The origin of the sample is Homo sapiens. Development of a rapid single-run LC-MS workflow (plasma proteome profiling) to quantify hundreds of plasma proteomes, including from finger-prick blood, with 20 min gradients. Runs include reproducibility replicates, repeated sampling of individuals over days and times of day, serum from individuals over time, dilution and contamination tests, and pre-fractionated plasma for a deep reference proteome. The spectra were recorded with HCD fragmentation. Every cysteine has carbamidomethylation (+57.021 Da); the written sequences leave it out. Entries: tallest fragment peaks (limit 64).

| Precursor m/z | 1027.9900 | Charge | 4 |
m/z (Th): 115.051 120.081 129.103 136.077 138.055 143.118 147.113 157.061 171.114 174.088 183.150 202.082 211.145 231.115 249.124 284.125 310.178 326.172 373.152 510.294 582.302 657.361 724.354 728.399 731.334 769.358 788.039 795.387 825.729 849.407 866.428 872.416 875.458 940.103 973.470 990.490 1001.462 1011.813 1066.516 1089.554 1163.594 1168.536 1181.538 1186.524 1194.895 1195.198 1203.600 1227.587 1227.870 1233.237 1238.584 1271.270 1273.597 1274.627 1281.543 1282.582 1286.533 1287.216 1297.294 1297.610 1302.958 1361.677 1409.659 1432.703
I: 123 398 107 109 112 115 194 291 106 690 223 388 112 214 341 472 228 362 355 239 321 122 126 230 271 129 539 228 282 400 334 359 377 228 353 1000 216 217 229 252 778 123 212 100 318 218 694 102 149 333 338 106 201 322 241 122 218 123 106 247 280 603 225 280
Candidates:
  NSPLDEENLTQEN(+0.98)QDRGTHVDLGLASANVDFAFSLYK (confidence 25%)
  NSPLDEEN(+0.98)LTQENQDRGTHVDLGLASANVDFAFSLYK (confidence 25%)
  NSPLDEENLTQ(+0.98)ENQDRGTHVDLGLASANVDFAFSLYK (confidence 15%)
  NSPLDEENLTQENQ(+0.98)DRGTHVDLGLASANVDFAFSLYK (confidence 15%)
The peaks do not settle the modification site.
Species: Homo sapiens
Ions assigned under the best match: imm(F) = 120.081, y1-H2O = 129.103, imm(Y) = 136.077, internal-LG-CO = 143.118, y1 = 147.113, internal-LG = 171.114, a2 = 174.088, internal-PL-CO = 183.150, b2 = 202.082, internal-PL = 211.145, y2 = 310.178, internal-PLD = 326.172, y4 = 510.294, y5 = 657.361, y6 = 728.399, y7 = 875.458, y8-NH3 = 973.470, y8 = 990.490, y9 = 1089.554, y32³⁺ = 1194.895, y10 = 1203.600, y33³⁺ = 1233.237, b23-H2O²⁺ = 1273.597, y11 = 1274.627, b23²⁺ = 1282.582, y12 = 1361.677, b26-NH3²⁺ = 1409.659, y13 = 1432.703